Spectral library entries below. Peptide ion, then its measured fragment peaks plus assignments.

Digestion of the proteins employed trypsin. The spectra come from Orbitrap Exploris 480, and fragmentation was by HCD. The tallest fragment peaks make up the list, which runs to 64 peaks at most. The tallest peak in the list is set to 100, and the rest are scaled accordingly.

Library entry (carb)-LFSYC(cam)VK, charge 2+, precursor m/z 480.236
{120.08, 83} = Imm-F | {129.10, 100} = a1 | {130.09, 6} = y1-NH3 | {133.04, 17} = Imm-C(cam) | {136.08, 11} = Imm-Y | {147.11, 10} = y1
{157.10, 36} = b1 | {181.10, 3} | {183.15, 2} | {199.18, 4} | {207.11, 2} = int(FS-CO) | {223.11, 5} = int(SY-CO)
{227.18, 1} | {232.11, 8} = int(C(cam)V-CO) | {233.09, 2} = int(SY-H2O) | {233.16, 27} | {235.11, 4} = int(FS) | {246.18, 14} = y2
{251.10, 5} = int(SY) | {259.14, 11} | {260.11, 4} = int(C(cam)V) | {261.16, 5} | {268.13, 2} | {296.11, 2} = int(YC(cam)-CO)
{304.17, 5} = b2 | {320.12, 10} | {324.10, 7} = int(YC(cam)) | {332.16, 3} | {373.19, 2} = b3-H2O | {380.16, 6} = int(FSY-H2O)
{385.19, 1} | {388.20, 2} = y3-H2O | {389.19, 2} = y3-NH3 | {391.20, 2} = b3 | {393.12, 1} = int(SYC(cam)-H2O) | {398.17, 2} = int(FSY)
{406.21, 29} = y3 | {411.13, 20} = int(SYC(cam)) | {415.20, 5} | {419.19, 8} | {423.17, 1} = int(YC(cam)V) | {467.19, 7}
{473.27, 1} | {510.20, 2} = int(SYC(cam)V) | {530.21, 3} | {538.27, 1} | {540.19, 2} | {548.25, 2}
{558.20, 5} = int(FSYC(cam)) | {565.30, 1} | {569.28, 22} = y4 | {611.26, 1} | {629.27, 2} | {638.30, 2} = y5-H2O
{639.26, 1} | {649.37, 1} | {656.31, 79} = y5 | {657.37, 1} | {666.29, 2} | {712.37, 1}
{733.43, 5} | {785.36, 9} = y6-H2O | {795.35, 1} = b6-H2O | {803.38, 61} = y6
Confidence: 85%

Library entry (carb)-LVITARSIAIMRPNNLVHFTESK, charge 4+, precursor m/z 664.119
{120.08, 24} = Imm-F | {129.10, 100} = a1 | {130.09, 12} = y1-NH3 | {141.10, 17} | {147.11, 22} = y1 | {157.10, 57} = b1
{185.09, 8} | {185.16, 21} | {187.11, 9} | {196.06, 7} | {213.09, 8} | {216.13, 6} = y2-H2O
{233.16, 8} | {234.14, 46} = y2 | {256.16, 23} = b2 | {284.12, 8} | {285.13, 7} = int(HF) | {300.16, 8}
{302.14, 14} | {345.18, 8} = y3-H2O | {371.19, 8} | {374.68, 21} = y6++ | {464.24, 15} = y4 | {597.01, 7}
{599.17, 7} | {611.31, 21} = y5 | {616.38, 8} | {637.40, 7} | {646.35, 23} | {647.34, 44}
{653.62, 7} | {681.73, 10} = b18+++ | {713.71, 6} | {723.06, 7} | {729.47, 18} | {748.36, 32} = y6
{751.40, 8} | {756.41, 7} | {757.08, 7} | {762.41, 16} = y20+++ | {762.75, 40} = y20+++ isotope | {786.49, 8}
{793.11, 7} | {794.10, 10} | {800.10, 67} = y21+++ | {825.98, 15} | {827.46, 12} | {830.79, 8}
{833.13, 43} = y22+++ | {847.48, 42} = b15++ | {857.53, 12} | {876.01, 9} | {878.96, 7} = y15++ | {890.03, 17}
{904.02, 24} = b16++ | {926.55, 6} | {939.56, 15} | {940.06, 21} | {944.55, 18} = b17-H2O++ | {953.56, 38} = b17++
{968.55, 8} | {1022.08, 10} = b18++ | {1066.59, 6} | {1158.65, 40}
Confidence: 90%

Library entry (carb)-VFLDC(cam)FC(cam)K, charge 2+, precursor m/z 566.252
{120.08, 100} = Imm-F | {129.10, 4} = y1-H2O | {130.09, 5} = y1-NH3 | {133.04, 5} = Imm-C(cam) | {133.06, 2} | {143.08, 44} = b1
{147.11, 8} = y1 | {165.10, 2} | {201.12, 1} = int(LD-CO) | {219.15, 19} | {229.12, 2} = int(LD) | {233.16, 12} = int(FL-CO)
{245.13, 5} | {247.14, 9} | {261.16, 4} = int(FL) | {271.12, 1} | {272.11, 1} | {273.12, 1}
{276.06, 8} = int(DC(cam)) | {280.11, 4} = int(C(cam)F-CO) | {289.13, 5} = y2-H2O | {290.12, 3} = y2-NH3 | {290.15, 18} = b2 | {298.14, 2}
{307.14, 36} = y2 | {308.11, 8} = int(C(cam)F) | {332.12, 6} | {376.19, 5} = int(FLD) | {377.13, 1} | {389.15, 7} = int(LDC(cam))
{393.21, 2} | {403.23, 1} = b3 | {417.21, 1} | {421.68, 1} = y6++ | {423.13, 6} = int(DC(cam)F) | {440.16, 2}
{445.21, 4} | {454.21, 17} = y3 | {468.14, 3} = int(C(cam)FC(cam)) | {492.16, 1} | {508.22, 3} | {523.23, 1}
{536.22, 5} = int(FLDC(cam)) | {553.24, 1} | {583.17, 2} = int(DC(cam)FC(cam)) | {592.27, 1} | {596.23, 1} = y4-H2O | {597.22, 2} = y4-NH3
{614.24, 31} = y4 | {638.26, 2} | {655.29, 2} | {683.28, 2} | {711.26, 2} = y5-H2O | {712.24, 2} = y5-NH3
{729.27, 56} = y5 | {751.34, 2} | {824.34, 1} = y6-H2O | {842.35, 48} = y6 | {898.42, 1} | {989.42, 42} = y7
Confidence: 85%

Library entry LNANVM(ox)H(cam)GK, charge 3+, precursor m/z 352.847
{129.10, 16} = y1-H2O | {131.12, 10} | {141.07, 56} | {141.10, 16} | {147.11, 9} = y1 | {158.09, 100}
{167.09, 30} | {169.06, 28} | {183.11, 41} | {186.09, 93} | {186.12, 15} = y2-H2O | {194.08, 8}
{200.14, 10} = a2 | {204.13, 19} = y2 | {211.11, 21} = b2-NH3 | {228.13, 25} = b2 | {238.08, 13} | {252.11, 8}
{266.08, 9} | {278.12, 14} | {283.10, 24} | {300.13, 9} = int(NAN) | {322.66, 28} = y5++ | {327.66, 13}
{342.12, 10} | {347.68, 9} = y6-CH4SO++ | {357.17, 8} | {371.17, 11} = y6-NH3++ | {374.69, 12} | {379.68, 39} = y6++
{383.20, 21} = y7-CH4SO++ | {388.20, 23} | {397.69, 8} | {398.18, 7} | {398.21, 52} = y3 | {406.69, 8} = y7-NH3++
{415.20, 46} = y7++ | {420.19, 33} | {423.20, 23} | {431.71, 37} | {440.22, 16} = y8-CH4SO++ | {455.20, 16}
{463.71, 42} = y8-NH3++ | {472.22, 16} = y8++ | {481.25, 47} = y4-CH4SO | {491.24, 13} | {527.24, 11} = y4-H2O | {545.25, 54} = y4
{555.23, 16} = int(NVM(ox)H(cam)) | {580.32, 48} = y5-CH4SO | {644.32, 52} = y5 | {654.30, 15} | {677.34, 11} | {694.36, 50} = y6-CH4SO
{705.33, 8} | {741.34, 13} = y6-NH3 | {758.36, 54} = y6 | {765.40, 12} = y7-CH4SO | {769.33, 13} | {775.39, 15}
{776.38, 9} | {822.36, 8} | {829.40, 7} = y7 | {839.38, 22}
Confidence: 90%